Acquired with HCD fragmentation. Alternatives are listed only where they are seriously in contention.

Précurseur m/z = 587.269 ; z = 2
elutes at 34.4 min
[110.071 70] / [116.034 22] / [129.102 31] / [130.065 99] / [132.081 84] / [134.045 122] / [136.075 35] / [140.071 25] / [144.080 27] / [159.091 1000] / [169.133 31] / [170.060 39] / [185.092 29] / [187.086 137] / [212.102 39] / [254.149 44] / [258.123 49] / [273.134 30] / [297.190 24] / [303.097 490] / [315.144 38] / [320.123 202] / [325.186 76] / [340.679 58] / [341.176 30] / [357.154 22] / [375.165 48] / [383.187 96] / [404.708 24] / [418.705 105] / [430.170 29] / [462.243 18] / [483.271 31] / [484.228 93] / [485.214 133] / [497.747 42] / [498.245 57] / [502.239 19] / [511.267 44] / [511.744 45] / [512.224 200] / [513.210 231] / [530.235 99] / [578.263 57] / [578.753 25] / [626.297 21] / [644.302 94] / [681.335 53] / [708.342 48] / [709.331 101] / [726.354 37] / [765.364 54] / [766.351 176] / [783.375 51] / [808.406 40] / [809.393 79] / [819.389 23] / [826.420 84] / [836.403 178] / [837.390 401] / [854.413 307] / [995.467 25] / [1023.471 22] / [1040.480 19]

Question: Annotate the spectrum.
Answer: 134.045 = y1 +D, 320.123 = y2 +W, 644.302 = y6, 530.235 = b4, 726.354 = b6 +PV, 783.375 = b7 +G, 854.413 = b8 +A, 116.034 = y1-18, 430.170 = y4-18, 626.297 = y6-18, 212.102 = b2-18, 375.165 = b3-18, 512.224 = b4-18, 513.210 = b4-17, 708.342 = b6-18, 709.331 = b6-17, 765.364 = b7-18, 766.351 = b7-17, 383.187 = b7-18^2+, 836.403 = b8-18, 837.390 = b8-17, 418.705 = b8-18^2+, 1023.471 = b9-17, 511.744 = b9-18^2+, 502.239 = a4, 826.420 = a8, 578.263 = precursor-18^2+, 578.753 = precursor-17^2+, 254.149 = internal-PVG, 258.123 = internal-AW, 315.144 = internal-GAW, 325.186 = internal-PVGA, 511.267 = internal-PVGAW, 110.071 = imm. H, 136.075 = imm. Y, 159.091 = imm. W

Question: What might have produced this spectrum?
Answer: {"QTYHPVGAWD": 0.99}

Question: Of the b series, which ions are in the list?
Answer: b4, b6, b7 and b8.